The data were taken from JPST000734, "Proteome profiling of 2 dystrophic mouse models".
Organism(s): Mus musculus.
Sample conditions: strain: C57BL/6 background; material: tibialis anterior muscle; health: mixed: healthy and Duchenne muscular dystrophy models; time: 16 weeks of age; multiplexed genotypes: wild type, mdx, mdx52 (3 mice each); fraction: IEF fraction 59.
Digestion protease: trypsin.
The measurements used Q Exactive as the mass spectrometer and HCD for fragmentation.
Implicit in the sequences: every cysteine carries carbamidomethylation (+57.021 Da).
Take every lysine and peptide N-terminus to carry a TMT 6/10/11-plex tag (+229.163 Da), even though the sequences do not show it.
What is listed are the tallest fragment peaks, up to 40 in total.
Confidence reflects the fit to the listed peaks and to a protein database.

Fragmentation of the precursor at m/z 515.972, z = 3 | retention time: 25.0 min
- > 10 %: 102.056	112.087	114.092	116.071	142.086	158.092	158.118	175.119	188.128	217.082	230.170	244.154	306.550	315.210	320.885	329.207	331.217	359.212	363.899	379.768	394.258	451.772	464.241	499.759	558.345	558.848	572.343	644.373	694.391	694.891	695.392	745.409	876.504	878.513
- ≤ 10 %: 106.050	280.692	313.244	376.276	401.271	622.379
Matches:
1. EKADQLVER (0.95)
Molecular formula: C61[13C]8H118N16[15N]2O21
Calculated mass: 1544.8928 Da
Share of listed intensity explained: 47%
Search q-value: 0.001
Taxon: Mus musculus
Stretches of unproven order: K2-A3, Q5-L6, V7-E8
Ions assigned: 451.772: b4^2 | 175.119: y1 | 230.170: intact tag | 572.343: b6^2 | 644.373: y5 | 102.056: imm. E | 359.212: b1 | 158.092: y1-NH3 | 394.258: b3^2 | 112.087: imm. R-NH3 | 331.217: a1